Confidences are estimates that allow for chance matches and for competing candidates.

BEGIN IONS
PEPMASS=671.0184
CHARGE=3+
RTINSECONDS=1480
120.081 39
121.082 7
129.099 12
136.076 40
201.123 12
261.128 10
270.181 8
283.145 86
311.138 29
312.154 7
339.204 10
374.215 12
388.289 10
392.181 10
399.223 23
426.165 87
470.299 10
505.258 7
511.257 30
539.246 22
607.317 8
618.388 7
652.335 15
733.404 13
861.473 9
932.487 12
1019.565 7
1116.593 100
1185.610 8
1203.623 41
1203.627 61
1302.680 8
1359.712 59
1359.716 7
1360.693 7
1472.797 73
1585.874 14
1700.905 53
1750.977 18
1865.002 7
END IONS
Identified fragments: 388.289 (y3 +LKK), 618.388 (y5 +TE), 733.404 (y6 +D), 861.473 (y7 +Q), 932.487 (y8 +A), 1116.593 (y10 +PS), 1203.623 (y11 +S), 1302.680 (y12 +V), 1359.712 (y13 +G), 1472.797 (y14 +L), 1585.874 (y15 +I), 1700.905 (y16 +D), 311.138 (b2 +FY), 426.165 (b3 +D), 539.246 (b4 +I), 652.335 (b5 +L), 1185.610 (y11-H2O), 283.145 (a2), 511.257 (a4), 270.181 (LGV internal), 392.181 (YDI internal), 399.223 (DILG internal), 120.081 (immonium F), 136.076 (immonium Y)
Putative peptide: FYDILGVSPSAQDTELKK (prob. 0.99)
Formula: C91H143N21O30
Matched intensity: 80%
Measured neutral mass: 2010.033 Da

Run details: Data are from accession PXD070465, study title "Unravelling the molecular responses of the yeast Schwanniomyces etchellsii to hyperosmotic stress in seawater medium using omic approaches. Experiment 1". Conditions of this sample: organism: Schwanniomyces etchellsii; strain: CECT 11406; material: yeast cells. Digestion: trypsin. Mass spectrometer used: TripleTOF 6600+.